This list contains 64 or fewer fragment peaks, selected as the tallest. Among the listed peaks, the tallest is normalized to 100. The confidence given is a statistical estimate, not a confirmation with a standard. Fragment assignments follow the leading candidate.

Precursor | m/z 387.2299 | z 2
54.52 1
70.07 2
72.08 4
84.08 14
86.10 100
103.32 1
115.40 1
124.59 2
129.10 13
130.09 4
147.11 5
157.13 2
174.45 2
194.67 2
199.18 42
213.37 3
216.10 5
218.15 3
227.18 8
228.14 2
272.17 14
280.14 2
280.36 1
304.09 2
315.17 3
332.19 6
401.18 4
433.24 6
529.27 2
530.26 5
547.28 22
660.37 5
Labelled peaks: immonium L/I at 86.10 | a2 at 199.18 | y5 at 547.28 | immonium K-NH3 at 84.08 | y1-H2O at 129.10 | b2 at 227.18 | y3 at 332.19 | y4 at 433.24 | y5-NH3 at 530.26 | int(NT) at 216.10 | y6 at 660.37 | y1 at 147.11 | int(NTNA) at 401.18 | y1-NH3 at 130.09 | y2 at 218.15 | y3-NH3 at 315.17 | int(LN) at 228.14 | y5-H2O at 529.27
Best match: LLNTNAK (firm, 99%)
Elemental formula: C33H60N10O11
Monoisotopic mass: 772.4443 Da
Intensity explained: 87%
Backbone bonds with an ion: 6 of 6
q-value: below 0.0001

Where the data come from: The sample analysed here came from Maribacter sp. MAR_2009_72. Sample details: strain: MAR_2009_72 (DSM 29384); material: cells; medium: HaHa_100V with 0.3 g/L casamino acids; treatment: galactose; dose: 2 g/L; time: harvest at OD600 0.25. Digested with trypsin. The spectra come from Q Exactive HF, and fragmentation was by HCD.